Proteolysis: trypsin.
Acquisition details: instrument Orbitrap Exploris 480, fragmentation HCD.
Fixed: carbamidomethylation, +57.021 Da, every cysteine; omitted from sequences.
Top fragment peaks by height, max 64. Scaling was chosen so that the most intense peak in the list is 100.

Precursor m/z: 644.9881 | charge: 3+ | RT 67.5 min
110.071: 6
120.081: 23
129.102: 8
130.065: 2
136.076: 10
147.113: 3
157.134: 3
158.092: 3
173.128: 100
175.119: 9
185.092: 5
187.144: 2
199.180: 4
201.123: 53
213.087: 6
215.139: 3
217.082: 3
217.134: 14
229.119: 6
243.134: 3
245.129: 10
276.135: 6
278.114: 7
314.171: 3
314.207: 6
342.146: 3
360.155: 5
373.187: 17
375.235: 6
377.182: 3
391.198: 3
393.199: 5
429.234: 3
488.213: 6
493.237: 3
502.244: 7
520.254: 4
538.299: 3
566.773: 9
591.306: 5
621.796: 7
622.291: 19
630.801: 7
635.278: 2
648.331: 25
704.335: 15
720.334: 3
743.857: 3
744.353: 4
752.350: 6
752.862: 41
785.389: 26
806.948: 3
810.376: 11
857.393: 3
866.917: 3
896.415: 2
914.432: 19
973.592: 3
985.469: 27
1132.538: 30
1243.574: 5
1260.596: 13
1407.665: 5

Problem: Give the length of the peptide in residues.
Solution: 17 amino acid residues.

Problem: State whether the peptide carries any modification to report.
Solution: The answer is no.

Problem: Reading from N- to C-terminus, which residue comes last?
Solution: Arginine, R.

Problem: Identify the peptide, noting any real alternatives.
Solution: SLIDPFQFAEHGSESIR
Est. probability: 99%

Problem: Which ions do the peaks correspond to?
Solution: [(175.119, "y1 +R"), (375.235, "y3 +SI"), (591.306, "y5 +SE"), (648.331, "y6 +G"), (785.389, "y7 +H"), (393.199, "y7^2"), (914.432, "y8 +E"), (985.469, "y9 +A"), (493.237, "y9^2"), (1132.538, "y10 +F"), (566.773, "y10^2"), (1260.596, "y11 +Q"), (630.801, "y11^2"), (1407.665, "y12 +F"), (704.335, "y12^2"), (752.862, "y13^2 +P"), (810.376, "y14^2 +D"), (866.917, "y15^2 +I"), (201.123, "b2 +SL"), (314.207, "b3 +I"), (429.234, "b4 +D"), (158.092, "y1-NH3"), (896.415, "y8-H2O"), (1243.574, "y11-NH3"), (621.796, "y11-H2O^2"), (622.291, "y11-NH3^2"), (743.857, "y13-H2O^2"), (744.353, "y13-NH3^2"), (173.128, "a2"), (185.092, "internal DP-CO"), (213.087, "internal DP"), (217.082, "internal SE"), (217.134, "internal PF-CO"), (229.119, "internal ID"), (245.129, "internal PF"), (276.135, "internal FQ"), (360.155, "internal DPF"), (373.187, "internal PFQ"), (488.213, "internal DPFQ"), (520.254, "internal PFQF"), (720.334, "internal PFQFAE"), (110.071, "imm. H"), (120.081, "imm. F")]